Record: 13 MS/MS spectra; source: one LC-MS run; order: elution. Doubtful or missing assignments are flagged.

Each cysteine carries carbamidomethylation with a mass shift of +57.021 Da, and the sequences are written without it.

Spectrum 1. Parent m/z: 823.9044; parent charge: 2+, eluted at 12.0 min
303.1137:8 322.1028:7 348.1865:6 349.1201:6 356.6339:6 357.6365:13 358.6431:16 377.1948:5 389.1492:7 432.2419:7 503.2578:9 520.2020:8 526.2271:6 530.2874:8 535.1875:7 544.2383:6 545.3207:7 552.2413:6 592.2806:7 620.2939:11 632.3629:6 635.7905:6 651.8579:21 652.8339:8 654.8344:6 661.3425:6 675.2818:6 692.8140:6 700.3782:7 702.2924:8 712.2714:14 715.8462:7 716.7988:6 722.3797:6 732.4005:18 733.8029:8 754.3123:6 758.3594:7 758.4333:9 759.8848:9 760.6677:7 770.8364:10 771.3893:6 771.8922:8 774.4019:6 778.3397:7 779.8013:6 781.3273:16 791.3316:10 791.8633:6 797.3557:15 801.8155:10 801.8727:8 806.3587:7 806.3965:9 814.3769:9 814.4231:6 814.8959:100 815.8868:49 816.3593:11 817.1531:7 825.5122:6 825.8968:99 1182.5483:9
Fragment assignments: y6+ at 732.4005 | y9++ +NNV at 530.2874 | b6+ at 702.2924 | b7+ +N at 816.3593 | b10++ +VTS at 552.2413 | precursor-H2O++ at 814.8959
Peptide call: ESEKNNNVTSIQQR (90%)
PTMs: none; Mass error: -4.7 ppm; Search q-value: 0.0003; Neutral mass: 1645.794 Da

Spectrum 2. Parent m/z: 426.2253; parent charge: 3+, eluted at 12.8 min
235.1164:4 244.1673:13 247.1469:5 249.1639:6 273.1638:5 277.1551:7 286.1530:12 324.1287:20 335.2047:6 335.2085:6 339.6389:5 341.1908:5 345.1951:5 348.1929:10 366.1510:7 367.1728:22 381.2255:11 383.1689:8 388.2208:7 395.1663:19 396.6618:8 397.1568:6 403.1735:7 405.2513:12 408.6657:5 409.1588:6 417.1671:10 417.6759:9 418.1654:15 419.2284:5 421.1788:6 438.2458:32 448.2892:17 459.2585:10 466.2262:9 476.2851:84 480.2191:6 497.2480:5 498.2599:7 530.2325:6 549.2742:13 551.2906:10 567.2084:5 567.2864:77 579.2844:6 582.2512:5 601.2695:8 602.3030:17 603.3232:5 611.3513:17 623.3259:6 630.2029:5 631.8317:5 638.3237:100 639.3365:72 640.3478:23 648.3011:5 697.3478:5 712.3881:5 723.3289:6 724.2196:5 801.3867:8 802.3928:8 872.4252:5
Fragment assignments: y2+ +PK at 244.1673 | y3+ +H at 381.2255 | y4+ +G at 438.2458 | y5+ +E at 567.2864 | y6+ +A at 638.3237 | y7+ +Y at 801.3867 | y8+ +A at 872.4252 | b3+ +KYL at 405.2513 | b4+ +A at 476.2851 | y5-H2O+ at 549.2742 | b3-NH3+ at 388.2208 | b4-NH3+ at 459.2585 | a4+ at 448.2892 | internal HP at 235.1164 | internal YL at 277.1551 | internal EGH at 324.1287 | internal YLA at 348.1929 | internal AEGH at 395.1663 | internal LAYA at 419.2284 | y7+ isotope at 802.3928
Peptide call: KYLAYAEGHPK (99%)
PTMs: none; Mass error: -5.6 ppm; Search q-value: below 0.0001; Neutral mass: 1275.654 Da

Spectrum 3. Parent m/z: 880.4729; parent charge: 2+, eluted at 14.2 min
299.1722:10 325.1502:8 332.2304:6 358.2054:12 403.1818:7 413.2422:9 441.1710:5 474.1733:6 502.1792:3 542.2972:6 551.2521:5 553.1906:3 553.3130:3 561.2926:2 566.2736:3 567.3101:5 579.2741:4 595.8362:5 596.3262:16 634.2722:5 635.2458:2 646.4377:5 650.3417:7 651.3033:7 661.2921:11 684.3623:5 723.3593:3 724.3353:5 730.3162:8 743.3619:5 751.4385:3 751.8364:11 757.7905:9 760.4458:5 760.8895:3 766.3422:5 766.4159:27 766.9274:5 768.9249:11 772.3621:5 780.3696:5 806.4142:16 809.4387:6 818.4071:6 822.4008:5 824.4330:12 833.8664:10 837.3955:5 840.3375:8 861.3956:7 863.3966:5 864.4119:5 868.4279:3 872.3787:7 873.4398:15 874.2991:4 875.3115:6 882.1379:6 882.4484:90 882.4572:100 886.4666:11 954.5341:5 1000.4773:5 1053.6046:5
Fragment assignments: y3+ +GKK at 332.2304 | y7+ at 760.4458 | y9+ +GH at 954.5341 | y10+ +V at 1053.6046 | y11++ +H at 595.8362 | y14++ +NQV at 766.4159 | b7+ at 806.4142 | b9+ +GH at 1000.4773 | b14++ at 743.3619 | b3-H2O+ at 325.1502
Peptide call: LDNQVHVGHDTVIGKK (90%)
PTMs: none; Mass error: -3.7 ppm; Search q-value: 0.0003; Neutral mass: 1758.931 Da

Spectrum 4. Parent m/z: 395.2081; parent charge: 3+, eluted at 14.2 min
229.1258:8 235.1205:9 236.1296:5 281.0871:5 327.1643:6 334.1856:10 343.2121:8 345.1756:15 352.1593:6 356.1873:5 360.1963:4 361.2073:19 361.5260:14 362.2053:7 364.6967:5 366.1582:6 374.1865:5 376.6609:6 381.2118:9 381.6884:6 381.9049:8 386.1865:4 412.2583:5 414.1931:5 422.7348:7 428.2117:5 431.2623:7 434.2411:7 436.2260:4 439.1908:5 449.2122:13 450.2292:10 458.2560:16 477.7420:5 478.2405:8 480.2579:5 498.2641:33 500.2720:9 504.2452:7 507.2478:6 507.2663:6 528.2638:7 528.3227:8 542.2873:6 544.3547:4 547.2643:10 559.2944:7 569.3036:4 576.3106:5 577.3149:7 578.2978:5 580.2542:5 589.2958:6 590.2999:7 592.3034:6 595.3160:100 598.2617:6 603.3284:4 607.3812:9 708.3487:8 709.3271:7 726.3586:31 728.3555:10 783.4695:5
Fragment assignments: y3+ +VDK at 361.2073 | y4+ +H at 498.2641 | y5+ +P at 595.3160 | y6+ +M at 726.3586 | y8++ +DI at 477.7420 | y9+++ +K at 361.5260 | b3+ +TKD at 345.1756 | b4+ +I at 458.2560 | b5+ +M at 589.2958 | y4-H2O+ at 480.2579 | y5-H2O+ at 577.3149 | y5-NH3+ at 578.2978 | y6-H2O+ at 708.3487 | y6-NH3+ at 709.3271 | b3-H2O+ at 327.1643 | precursor++ at 592.3034 | internal PHV at 334.1856 | internal HVD at 352.1593 | internal MPH at 366.1582 | internal PHVD at 449.2122
Peptide call: TKDIMPHVDK (99%)
PTMs: none; Mass error: -3.6 ppm; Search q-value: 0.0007; Neutral mass: 1182.602 Da

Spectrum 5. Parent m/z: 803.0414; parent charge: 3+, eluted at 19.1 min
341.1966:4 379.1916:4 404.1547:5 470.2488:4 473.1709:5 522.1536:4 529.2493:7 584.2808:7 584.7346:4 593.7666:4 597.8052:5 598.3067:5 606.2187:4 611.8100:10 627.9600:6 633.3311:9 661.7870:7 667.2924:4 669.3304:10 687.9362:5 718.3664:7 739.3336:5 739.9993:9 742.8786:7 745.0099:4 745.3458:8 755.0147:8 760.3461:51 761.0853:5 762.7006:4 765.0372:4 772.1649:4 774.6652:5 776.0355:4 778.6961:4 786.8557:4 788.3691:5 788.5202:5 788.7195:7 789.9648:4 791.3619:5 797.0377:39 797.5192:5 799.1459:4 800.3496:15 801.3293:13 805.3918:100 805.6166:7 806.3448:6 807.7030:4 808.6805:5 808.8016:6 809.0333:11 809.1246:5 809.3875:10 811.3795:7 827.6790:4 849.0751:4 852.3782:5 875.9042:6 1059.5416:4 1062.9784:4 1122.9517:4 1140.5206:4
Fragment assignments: y4+ at 529.2493 | y10++ at 661.7870 | b7++ at 379.1916 | b11++ at 611.8100 | b12++ +D at 669.3304 | b14++ +FH at 811.3795 | b15++ +E at 875.9042 | y9-NH3++ at 584.7346 | y14-H2O++ at 852.3782 | b9-H2O++ at 470.2488 | precursor-H2O+++ at 797.0377
Peptide call: GRELTEALSQHDFHEQNMHK (90%)
PTMs: none; Mass error: -4.6 ppm; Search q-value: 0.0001; Neutral mass: 2406.102 Da

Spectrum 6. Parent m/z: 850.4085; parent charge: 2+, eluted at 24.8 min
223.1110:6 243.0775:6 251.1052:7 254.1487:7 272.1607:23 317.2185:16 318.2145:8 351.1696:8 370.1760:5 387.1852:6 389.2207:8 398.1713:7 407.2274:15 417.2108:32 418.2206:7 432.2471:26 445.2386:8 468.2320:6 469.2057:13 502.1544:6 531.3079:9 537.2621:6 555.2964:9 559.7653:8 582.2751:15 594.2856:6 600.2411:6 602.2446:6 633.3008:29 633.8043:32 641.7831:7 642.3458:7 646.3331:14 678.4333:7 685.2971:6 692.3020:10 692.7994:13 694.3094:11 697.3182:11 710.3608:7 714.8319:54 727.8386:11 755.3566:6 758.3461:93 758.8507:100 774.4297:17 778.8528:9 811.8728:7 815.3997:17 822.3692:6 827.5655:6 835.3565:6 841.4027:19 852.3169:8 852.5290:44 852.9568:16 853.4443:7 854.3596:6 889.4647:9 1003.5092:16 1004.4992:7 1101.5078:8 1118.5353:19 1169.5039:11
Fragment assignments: y3+ +VAK at 317.2185 | y4+ +D at 432.2471 | y5+ +V at 531.3079 | y6+ +D at 646.3331 | y7+ +K at 774.4297 | y8+ +D at 889.4647 | y8++ at 445.2386 | y9+ +N at 1003.5092 | y10+ +D at 1118.5353 | y10++ at 559.7653 | y11++ +F at 633.3008 | y12++ +Y at 714.8319 | y13++ +S at 758.3461 | b3+ +AIS at 272.1607 | b6+ +YFD at 697.3182 | b10+ at 1169.5039 | b12++ +VD at 692.3020 | y10-NH3+ at 1101.5078 | b3-H2O+ at 254.1487 | b4-H2O+ at 417.2108 | precursor-H2O++ at 841.4027 | internal SYF at 398.1713 | y11++ isotope at 633.8043 | b12++ isotope at 692.7994 | y13++ isotope at 758.8507
Peptide call: AISYFDNDKDVDVAK (99%)
PTMs: none; Mass error: -4.5 ppm; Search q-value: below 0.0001; Neutral mass: 1698.802 Da

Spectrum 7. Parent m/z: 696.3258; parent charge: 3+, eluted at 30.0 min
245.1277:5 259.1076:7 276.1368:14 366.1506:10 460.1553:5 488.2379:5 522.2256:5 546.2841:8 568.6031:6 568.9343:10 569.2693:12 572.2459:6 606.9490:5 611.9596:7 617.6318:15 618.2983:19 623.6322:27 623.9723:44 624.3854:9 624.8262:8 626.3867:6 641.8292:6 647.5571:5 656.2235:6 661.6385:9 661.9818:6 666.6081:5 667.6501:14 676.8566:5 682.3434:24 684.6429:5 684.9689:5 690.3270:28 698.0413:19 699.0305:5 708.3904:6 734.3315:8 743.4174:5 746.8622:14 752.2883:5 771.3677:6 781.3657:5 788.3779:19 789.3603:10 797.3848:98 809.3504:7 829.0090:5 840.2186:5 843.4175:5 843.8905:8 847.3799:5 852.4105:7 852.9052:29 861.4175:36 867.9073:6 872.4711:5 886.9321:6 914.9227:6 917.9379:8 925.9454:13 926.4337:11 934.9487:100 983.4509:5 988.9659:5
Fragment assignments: y5+ at 624.3854 | y10++ at 624.8262 | y11++ +D at 682.3434 | y12++ +E at 746.8622 | y13++ +T at 797.3848 | y14++ +Q at 861.4175 | y15++ +F at 934.9487 | y15+++ at 623.6322 | b3+ +SMF at 366.1506 | y7-NH3+ at 872.4711 | y13-H2O++ at 788.3779 | y14-H2O++ at 852.4105 | y14-NH3++ at 852.9052 | y15-H2O++ at 925.9454 | y15-NH3++ at 926.4337 | precursor-H2O+++ at 690.3270 | y15+++ isotope at 623.9723
Peptide call: SMFQTEDMIDQHHILNK (90%)
PTMs: none; Mass error: -2.7 ppm; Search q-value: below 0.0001; Neutral mass: 2085.956 Da

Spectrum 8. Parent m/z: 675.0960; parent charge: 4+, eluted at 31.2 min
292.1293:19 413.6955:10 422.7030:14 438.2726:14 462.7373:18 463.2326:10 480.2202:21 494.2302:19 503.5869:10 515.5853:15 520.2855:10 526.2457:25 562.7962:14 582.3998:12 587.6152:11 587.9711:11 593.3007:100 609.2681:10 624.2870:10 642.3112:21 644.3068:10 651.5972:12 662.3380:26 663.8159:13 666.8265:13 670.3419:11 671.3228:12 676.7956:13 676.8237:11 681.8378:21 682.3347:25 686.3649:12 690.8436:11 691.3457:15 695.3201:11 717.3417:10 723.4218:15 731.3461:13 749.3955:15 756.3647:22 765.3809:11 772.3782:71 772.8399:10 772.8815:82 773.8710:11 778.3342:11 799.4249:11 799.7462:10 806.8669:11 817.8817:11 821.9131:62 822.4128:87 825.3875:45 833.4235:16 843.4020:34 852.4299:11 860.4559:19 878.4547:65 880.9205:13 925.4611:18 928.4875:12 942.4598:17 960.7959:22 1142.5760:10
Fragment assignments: y3+ +YKK at 438.2726 | y11++ at 690.8436 | y12++ +Y at 772.3782 | y13++ +V at 821.9131 | y14++ +L at 878.4547 | b5+ at 494.2302 | b6+ +V at 593.3007 | b7+ +Y at 756.3647 | b8+ +S at 843.4020 | b9+ +V at 942.4598 | y11-H2O++ at 681.8378 | y11-NH3++ at 682.3347 | b8-H2O+ at 825.3875 | b9-H2O++ at 462.7373 | y11++ isotope at 691.3457 | y12++ isotope at 772.8815 | y13++ isotope at 822.4128
Peptide call: LHDAGVYSVLVYQETYHQGVYKK (90%)
PTMs: none; Mass error: -1.8 ppm; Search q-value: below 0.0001; Neutral mass: 2696.355 Da

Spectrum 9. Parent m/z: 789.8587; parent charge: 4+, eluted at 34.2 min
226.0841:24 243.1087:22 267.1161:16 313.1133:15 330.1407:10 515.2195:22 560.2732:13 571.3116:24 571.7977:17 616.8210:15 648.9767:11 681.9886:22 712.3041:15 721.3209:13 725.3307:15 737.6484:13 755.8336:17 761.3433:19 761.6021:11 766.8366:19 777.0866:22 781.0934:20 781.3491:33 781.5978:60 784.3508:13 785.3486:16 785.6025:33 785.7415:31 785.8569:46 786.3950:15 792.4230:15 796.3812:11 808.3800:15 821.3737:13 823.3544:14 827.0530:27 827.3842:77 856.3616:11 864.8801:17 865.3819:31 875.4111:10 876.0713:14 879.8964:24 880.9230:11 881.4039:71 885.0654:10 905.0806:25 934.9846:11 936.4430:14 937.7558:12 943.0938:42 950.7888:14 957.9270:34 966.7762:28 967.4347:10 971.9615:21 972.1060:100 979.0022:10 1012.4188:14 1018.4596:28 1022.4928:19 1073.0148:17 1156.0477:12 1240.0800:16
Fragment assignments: y6+ at 721.3209 | y8+ +GS at 865.3819 | y14++ at 823.3544 | y15++ +L at 879.8964 | y16++ +I at 936.4430 | y17++ +A at 971.9615 | y18++ +T at 1022.4928 | y18+++ at 681.9886 | y19++ +T at 1073.0148 | y22++ +GNY at 1240.0800 | y22+++ at 827.0530 | y23+++ +Y at 881.4039 | y24+++ +A at 905.0806 | y25+++ +N at 943.0938 | y26+++ +S at 972.1060 | y27++++ +Q at 761.3433 | b2+ +NQ at 243.1087 | b3+ +S at 330.1407 | b5+ +NA at 515.2195 | b9+ at 1012.4188 | b2-NH3+ at 226.0841 | b3-NH3+ at 313.1133 | precursor-H2O++++ at 785.3486 | precursor-NH3++++ at 785.6025 | precursor-NH3++++ isotope at 785.8569 | y22+++ isotope at 827.3842
Peptide call: NQSNAYGNYTTAILDRWHGEGSSNTM[+15.9949]PR (90%)
PTMs: oxidation on M26; Mass error: -1.8 ppm; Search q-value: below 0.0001; Neutral mass: 3155.406 Da

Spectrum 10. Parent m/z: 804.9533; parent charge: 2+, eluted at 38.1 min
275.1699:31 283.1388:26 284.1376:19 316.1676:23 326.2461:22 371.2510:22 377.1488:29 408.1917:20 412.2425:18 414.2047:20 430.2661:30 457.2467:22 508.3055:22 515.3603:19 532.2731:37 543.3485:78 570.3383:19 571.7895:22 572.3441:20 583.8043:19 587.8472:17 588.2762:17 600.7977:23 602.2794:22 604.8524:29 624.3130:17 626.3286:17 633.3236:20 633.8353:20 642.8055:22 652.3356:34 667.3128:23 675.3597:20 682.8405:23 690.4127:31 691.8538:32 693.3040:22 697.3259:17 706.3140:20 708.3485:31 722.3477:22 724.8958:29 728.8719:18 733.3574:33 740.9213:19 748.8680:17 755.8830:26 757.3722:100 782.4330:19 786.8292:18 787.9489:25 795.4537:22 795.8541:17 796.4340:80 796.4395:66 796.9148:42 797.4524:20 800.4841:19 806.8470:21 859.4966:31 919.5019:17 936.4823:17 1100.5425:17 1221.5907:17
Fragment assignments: y8+ at 919.5019 | b4+ at 430.2661 | b5+ +L at 543.3485 | b6+ +F at 690.4127 | precursor-NH3++ at 796.4395
Peptide call: KSTLLFLGDNIYPK (60%) / something unlisted (40%)
Neutral mass: 1607.892 Da

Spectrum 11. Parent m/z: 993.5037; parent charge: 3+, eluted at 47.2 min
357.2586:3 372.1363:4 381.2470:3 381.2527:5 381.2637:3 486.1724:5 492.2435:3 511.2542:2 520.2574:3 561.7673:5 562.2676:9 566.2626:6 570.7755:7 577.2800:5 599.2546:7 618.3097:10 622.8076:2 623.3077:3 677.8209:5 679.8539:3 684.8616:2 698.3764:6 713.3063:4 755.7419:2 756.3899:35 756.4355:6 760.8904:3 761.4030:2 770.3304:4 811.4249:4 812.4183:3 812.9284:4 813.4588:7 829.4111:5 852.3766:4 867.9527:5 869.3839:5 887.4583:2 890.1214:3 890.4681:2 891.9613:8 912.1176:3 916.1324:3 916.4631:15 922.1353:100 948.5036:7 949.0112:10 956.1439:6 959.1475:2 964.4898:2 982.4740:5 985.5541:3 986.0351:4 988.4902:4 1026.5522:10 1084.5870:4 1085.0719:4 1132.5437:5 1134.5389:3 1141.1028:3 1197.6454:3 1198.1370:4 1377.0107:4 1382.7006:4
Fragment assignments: y6+ at 698.3764 | y7+ +M at 829.4111 | y10++ +GNM at 566.2626 | y11++ +I at 622.8076 | y14++ +PGI at 756.3899 | y15++ +L at 812.9284 | y17++ +GT at 891.9613 | y18++ +L at 948.5036 | y20++ +GV at 1026.5522 | y26++ at 1382.7006 | y26+++ at 922.1353 | y7-H2O+ at 811.4249 | internal LPGI at 381.2470 | internal PNCN at 486.1724 | internal PNCNL at 599.2546 | y11++ isotope at 623.3077 | y18++ isotope at 949.0112
Peptide call: DVPNCNLNGVLGTLPGIIGNMMAHETLK (90%)
PTMs: only the fixed ones; Mass error: +2.3 ppm; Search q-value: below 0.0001; Neutral mass: 2977.489 Da

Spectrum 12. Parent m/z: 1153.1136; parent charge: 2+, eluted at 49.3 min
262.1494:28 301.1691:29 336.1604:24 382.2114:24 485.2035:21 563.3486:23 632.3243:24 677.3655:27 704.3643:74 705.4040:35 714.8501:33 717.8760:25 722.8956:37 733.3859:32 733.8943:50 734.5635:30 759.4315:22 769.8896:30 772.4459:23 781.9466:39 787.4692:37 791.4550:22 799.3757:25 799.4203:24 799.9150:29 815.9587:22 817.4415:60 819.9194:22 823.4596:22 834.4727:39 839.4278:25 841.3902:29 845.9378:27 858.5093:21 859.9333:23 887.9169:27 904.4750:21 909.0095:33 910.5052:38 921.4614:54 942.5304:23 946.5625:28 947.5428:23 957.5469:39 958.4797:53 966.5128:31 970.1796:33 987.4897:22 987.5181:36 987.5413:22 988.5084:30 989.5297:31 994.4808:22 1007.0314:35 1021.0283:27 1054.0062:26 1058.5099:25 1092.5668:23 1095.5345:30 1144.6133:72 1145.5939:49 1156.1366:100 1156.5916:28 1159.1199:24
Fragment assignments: y2+ +SR at 262.1494 | y9+ at 957.5469 | b7+ at 704.3643 | b8+ +L at 817.4415 | b10+ +QF at 1092.5668 | b11-H2O+ at 1145.5939
Peptide call: GIGYELALQFANAGNQVLAISR (60%) / something unlisted (40%)
Neutral mass: 2304.213 Da

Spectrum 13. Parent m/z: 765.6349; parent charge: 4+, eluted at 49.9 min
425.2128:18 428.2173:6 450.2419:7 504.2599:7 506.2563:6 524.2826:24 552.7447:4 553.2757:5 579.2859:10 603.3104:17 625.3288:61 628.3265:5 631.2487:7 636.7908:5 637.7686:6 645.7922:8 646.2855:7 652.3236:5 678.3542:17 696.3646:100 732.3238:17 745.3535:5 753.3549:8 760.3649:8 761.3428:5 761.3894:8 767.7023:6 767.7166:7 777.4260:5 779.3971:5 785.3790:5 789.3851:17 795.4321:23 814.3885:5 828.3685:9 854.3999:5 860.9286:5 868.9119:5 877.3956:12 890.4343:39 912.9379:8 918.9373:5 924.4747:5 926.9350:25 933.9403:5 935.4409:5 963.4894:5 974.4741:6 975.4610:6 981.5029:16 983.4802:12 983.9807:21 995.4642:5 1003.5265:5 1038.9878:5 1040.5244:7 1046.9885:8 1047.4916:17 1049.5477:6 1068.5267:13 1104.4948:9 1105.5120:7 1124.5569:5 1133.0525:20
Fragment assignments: y3+ +SYR at 425.2128 | y4+ +V at 524.2826 | y5+ +T at 625.3288 | y6+ +A at 696.3646 | y7+ +V at 795.4321 | y8+ +E at 924.4747 | y9+ +G at 981.5029 | b6+ at 732.3238 | b14++ at 877.3956 | b15++ +V at 926.9350 | b16++ +L at 983.4802 | b18++ +LG at 1068.5267 | b19++ +E at 1133.0525 | y6-H2O+ at 678.3542 | y7-H2O+ at 777.4260 | y9-H2O+ at 963.4894 | b16-H2O++ at 974.4741 | precursor-NH3++++ at 761.3894 | b16++ isotope at 983.9807
Peptide call: EMLDKDPYFEEKEVVLLGEVATVSYR (90%)
PTMs: none; Mass error: -3.4 ppm; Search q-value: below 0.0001; Neutral mass: 3058.510 Da
Probably mixed in: SLSNSSHVYEWITWNNDLK/3 at m/z 765.03, with y5+ at 603.3104 | y6+ at 789.3851 | y7+ at 890.4343 | b10+ at 1104.4948

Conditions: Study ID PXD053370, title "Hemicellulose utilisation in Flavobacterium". The sample under study is from Flavobacterium sp. F52. Whole-cell proteomics of Flavobacterium strains grown on xyloglucan versus glucose as sole carbon source to identify the machinery for xyloglucan utilisation. Triplicate cultures were compared by label-free quantification, revealing an induced polysaccharide utilisation locus (XyGUL). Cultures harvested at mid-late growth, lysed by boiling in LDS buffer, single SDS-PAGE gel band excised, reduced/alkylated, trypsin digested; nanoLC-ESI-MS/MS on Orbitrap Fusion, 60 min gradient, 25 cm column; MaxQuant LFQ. Experimental condition: strain: DSM2064 (UW101); material: whole cells; medium: minimal A medium with xyloglucan. Cleaved with trypsin. Measured on Orbitrap Fusion.